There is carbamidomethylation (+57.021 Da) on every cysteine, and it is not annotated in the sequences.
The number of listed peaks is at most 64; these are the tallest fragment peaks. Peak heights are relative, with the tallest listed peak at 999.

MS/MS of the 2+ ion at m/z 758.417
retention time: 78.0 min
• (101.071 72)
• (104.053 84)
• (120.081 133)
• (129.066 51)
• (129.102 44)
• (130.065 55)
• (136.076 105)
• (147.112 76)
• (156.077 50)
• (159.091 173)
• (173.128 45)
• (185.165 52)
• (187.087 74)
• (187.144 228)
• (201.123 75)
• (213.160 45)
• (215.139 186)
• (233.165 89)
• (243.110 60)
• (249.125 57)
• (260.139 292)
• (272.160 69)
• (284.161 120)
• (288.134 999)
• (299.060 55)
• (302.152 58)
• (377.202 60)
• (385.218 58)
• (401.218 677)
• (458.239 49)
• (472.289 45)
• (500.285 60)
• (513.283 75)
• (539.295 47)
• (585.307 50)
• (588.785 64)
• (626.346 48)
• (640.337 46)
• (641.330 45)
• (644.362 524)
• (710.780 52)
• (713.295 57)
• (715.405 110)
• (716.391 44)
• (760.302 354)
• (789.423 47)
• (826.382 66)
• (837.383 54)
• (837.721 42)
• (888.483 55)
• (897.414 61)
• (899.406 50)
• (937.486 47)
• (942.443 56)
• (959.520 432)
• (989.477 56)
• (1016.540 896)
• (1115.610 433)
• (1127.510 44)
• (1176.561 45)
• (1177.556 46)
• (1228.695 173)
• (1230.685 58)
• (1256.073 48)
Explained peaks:
y1 +K: 147.112
y3 +TE: 377.202
y6 +PGI: 644.362
y7 +A: 715.405
y9 +PF: 959.520
y10 +G: 1016.540
y11 +V: 1115.610
y12 +L: 1228.695
b2 +TW: 288.134
b3 +L: 401.218
b4 +V: 500.285
y1-18: 129.102
y6-18: 626.346
b5-18: 539.295
a2: 260.139
a4: 472.289
internal LV-28: 185.165
internal IT-28: 187.144
internal LV: 213.160
internal IT: 215.139
internal GIT: 272.160
internal GPF: 302.152
F immonium: 120.081
W immonium: 159.091
Top candidate: TWLVGPFAPGITEK
Confidence in the match: confident
PTMs: none; Molecular formula: C73H110N16O19; Theoretical neutral mass: 1514.8133 Da; Share of listed intensity explained: 69%; Cleavages seen: 8 of 13; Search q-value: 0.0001; Protein match: Perilipin-3 (PLIN3, O60664); Residues: 415-428; Protein's organism: Homo sapiens

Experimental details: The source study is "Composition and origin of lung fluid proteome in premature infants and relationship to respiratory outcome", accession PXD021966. Species: Homo sapiens. Conditions of this sample: material: tracheal aspirate; clinical group: intubated premature infant with lung injury. For digestion, trypsin was used. Instrument used: Q Exactive. Fragmentation used: HCD.